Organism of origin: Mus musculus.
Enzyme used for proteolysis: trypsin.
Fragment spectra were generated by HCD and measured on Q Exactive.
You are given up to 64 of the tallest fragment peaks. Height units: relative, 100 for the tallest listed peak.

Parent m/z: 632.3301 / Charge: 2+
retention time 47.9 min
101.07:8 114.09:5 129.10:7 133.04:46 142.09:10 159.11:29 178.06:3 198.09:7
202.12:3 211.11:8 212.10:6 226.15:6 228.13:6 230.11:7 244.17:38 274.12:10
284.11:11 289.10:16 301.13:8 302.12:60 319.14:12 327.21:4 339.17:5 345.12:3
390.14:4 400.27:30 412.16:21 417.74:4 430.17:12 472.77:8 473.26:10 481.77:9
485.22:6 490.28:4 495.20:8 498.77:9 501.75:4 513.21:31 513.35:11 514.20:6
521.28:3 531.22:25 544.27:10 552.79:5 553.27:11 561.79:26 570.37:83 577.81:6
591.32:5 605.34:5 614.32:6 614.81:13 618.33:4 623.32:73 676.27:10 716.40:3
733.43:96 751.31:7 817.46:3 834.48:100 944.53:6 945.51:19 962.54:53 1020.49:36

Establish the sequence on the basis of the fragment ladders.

The 2+ precursor at m/z 632.3301 corresponds to a neutral mass of 1262.646 Da.

y-ion series, C-terminus onward, starting at 19.018 (water plus a proton):
y2 244.17: +225.15 = a gap (could be K + P, in either order)
y3 400.27: +156.10 = R
y4 513.35: +113.08 = L/I
y5 570.37: +57.02 = G
y6 733.43: +163.06 = Y
y7 834.48: +101.05 = T
y8 962.54: +128.06 = Q
Delta (MH+ - last y): 301.11 = a gap (could be D + W, in either order)

In the b series, reading runs from the N-terminus and begins at a proton (1.007):
b1 142.09: +141.08 = L/I with the terminal +27.99
b2 302.12: +160.03 = C(+57.02)
b3 430.17: +128.05 = Q
b4 531.22: +101.05 = T
b6 751.31: +220.09 = a gap (could be G + Y, in either order)
b8 1020.49: +269.18 = a gap (could be L/I + R, in either order)
From the last b ion to the whole peptide (MH+ - H2O): 225.15 = a gap (could be K + P, in either order)

From these steps alone: [Formyl]-LC[Carbamidomethyl]QTYGLR{225.15}. Mass does not tell L from I, so L stands for either.

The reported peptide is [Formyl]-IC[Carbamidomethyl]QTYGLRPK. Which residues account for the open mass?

225.15: PK, 225.148 by calculation
Its calculated mass is 1262.644 Da, and the precursor gives 1262.646.

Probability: 90%
Peak assignments:
mz,ion
101.07,imm(Q)
114.09,a1
129.10,y1-H2O
133.04,imm(C(cam))
142.09,b1
202.12,int(QT-CO)
212.10,int(QT-H2O)
226.15,y2-H2O
230.11,int(QT)
244.17,y2
274.12,a2
284.11,b2-H2O
289.10,int(C[Carbamidomethyl]Q)
302.12,b2
327.21,int(GLR)
390.14,int(C[Carbamidomethyl]QT)
400.27,y3
412.16,b3-H2O
417.74,y7(2+)
430.17,b3
472.77,y8-H2O(2+)
473.26,y8-NH3(2+)
481.77,y8(2+)
490.28,int(YGLR)
501.75,b8-H2O(2+)
513.21,b4-H2O
513.35,y4
531.22,b4
552.79,y9-H2O(2+)
553.27,y9-NH3(2+)
561.79,y9(2+)
570.37,y5
623.32,prec-H2O(2+)
676.27,b5-H2O
716.40,y6-NH3
733.43,y6
751.31,b6
817.46,y7-NH3
834.48,y7
944.53,y8-H2O
945.51,y8-NH3
962.54,y8
1020.49,b8